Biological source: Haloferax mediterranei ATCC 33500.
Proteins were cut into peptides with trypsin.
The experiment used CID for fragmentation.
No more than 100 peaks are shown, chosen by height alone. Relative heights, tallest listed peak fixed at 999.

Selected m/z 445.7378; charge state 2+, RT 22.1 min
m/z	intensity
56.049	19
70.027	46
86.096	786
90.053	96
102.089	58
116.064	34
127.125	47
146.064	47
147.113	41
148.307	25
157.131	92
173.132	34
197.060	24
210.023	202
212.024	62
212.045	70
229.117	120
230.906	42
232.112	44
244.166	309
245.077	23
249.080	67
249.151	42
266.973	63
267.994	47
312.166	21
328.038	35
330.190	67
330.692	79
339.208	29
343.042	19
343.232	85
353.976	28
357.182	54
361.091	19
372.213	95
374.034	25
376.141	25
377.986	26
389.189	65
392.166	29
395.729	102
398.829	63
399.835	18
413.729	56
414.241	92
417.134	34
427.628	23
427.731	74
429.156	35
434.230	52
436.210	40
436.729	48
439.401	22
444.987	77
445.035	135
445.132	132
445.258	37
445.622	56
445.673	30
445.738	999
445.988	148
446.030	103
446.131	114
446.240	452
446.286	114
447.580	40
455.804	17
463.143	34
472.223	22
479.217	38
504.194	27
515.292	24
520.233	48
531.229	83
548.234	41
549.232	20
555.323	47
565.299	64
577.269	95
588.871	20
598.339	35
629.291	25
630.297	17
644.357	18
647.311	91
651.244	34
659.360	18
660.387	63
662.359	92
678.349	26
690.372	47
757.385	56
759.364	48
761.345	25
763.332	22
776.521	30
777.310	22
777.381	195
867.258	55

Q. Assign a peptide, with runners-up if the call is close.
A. LDM[Oxidation]TAVPK
Estimated confidence: 90%

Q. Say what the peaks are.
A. 86.10 = imm L/I | 147.11 = y1 | 229.12 = b2 | 244.17 = y2 | 343.23 = y3 | 389.19 = y7^2 | 436.73 = precursor-18^2 | 445.74 = precursor^2 | 548.23 = b5 | 549.23 = b5 M+1 | 629.29 = b6-18 | 630.30 = b6-18 M+1 | 647.31 = b6 | 662.36 = y6 | 759.36 = y7-18 | 777.38 = y7

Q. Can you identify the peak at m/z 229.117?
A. m/z: 229.117 | Ion: b2 | Description: the first 2 residues (LD), charge 1+

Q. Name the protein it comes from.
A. CBS domain-containing protein (HFX_0255, I3R186), residues 239 to 246; the same sequence is also encoded elsewhere (other genes: 1).

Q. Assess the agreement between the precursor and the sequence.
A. Against the calculated m/z of 445.7362, the error is +3.5 ppm.

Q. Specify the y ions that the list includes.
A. y1, y2, y3, y6 and y7.